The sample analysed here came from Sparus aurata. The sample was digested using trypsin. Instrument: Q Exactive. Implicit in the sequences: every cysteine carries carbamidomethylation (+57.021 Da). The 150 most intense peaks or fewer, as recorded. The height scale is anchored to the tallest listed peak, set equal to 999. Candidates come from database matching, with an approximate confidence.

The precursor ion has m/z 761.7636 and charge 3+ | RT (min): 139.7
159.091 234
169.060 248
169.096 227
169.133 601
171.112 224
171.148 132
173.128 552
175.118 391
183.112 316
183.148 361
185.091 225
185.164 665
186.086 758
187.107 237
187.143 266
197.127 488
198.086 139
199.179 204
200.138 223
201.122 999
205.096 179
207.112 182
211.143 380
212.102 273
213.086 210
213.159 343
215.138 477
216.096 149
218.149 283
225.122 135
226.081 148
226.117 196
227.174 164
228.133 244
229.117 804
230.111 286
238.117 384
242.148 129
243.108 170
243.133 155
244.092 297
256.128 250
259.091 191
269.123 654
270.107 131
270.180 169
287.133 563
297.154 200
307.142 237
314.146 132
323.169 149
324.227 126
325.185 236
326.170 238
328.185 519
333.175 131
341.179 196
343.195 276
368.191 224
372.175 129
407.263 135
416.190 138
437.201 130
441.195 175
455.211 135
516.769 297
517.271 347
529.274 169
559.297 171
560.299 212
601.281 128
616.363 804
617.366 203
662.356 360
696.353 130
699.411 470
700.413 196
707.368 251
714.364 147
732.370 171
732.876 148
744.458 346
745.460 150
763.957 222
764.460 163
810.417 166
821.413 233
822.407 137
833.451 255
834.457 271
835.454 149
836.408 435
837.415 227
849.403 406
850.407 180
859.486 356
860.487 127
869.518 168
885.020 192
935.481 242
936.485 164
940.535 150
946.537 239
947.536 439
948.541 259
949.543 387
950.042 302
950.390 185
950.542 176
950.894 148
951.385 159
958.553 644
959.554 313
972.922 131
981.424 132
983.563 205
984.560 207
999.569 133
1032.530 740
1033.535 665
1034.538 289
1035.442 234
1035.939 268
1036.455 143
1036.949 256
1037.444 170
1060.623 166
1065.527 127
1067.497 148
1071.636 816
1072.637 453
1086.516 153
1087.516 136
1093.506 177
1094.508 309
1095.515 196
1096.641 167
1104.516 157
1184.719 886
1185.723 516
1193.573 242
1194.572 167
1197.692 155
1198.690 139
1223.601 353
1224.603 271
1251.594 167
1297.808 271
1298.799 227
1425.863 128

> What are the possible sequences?
ANTVEELTQIIIVDKPGTLTK (confidence 0.99)

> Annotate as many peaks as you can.
169.060 b2-17, 186.086 b2, 238.117 int(PGT-18), 256.128 int(PGT), 269.123 b3-18, 270.107 b3-17, 287.133 b3, 325.185 int(LTQ-18), 328.185 int(IVD), 341.179 int(DKP), 343.195 int(LTQ), 368.191 b4-18, 372.175 int(EEL), 616.363 y6, 617.366 y6 iso1, 744.458 y7, 745.460 y7 iso1, 763.957 y14^2+, 764.460 y14^2+ iso1, 834.457 b15^2+, 859.486 y8, 860.487 y8 iso1, 885.020 y16^2+, 940.535 y9-18, 949.543 y17^2+, 950.042 y17^2+ iso1, 950.542 y17^2+ iso2, 958.553 y9, 959.554 y9 iso1, 1071.636 y10, 1072.637 y10 iso1, 1184.719 y11, 1185.723 y11 iso1, 1297.808 y12, 1425.863 y13

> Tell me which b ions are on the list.
b2, b3 and b15.

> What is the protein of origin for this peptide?
Adenosine deaminase (ADA, A0A671UZQ4), residues 113 to 133.

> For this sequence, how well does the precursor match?
With a calculated m/z of 761.7651, the error comes to -1.9 ppm.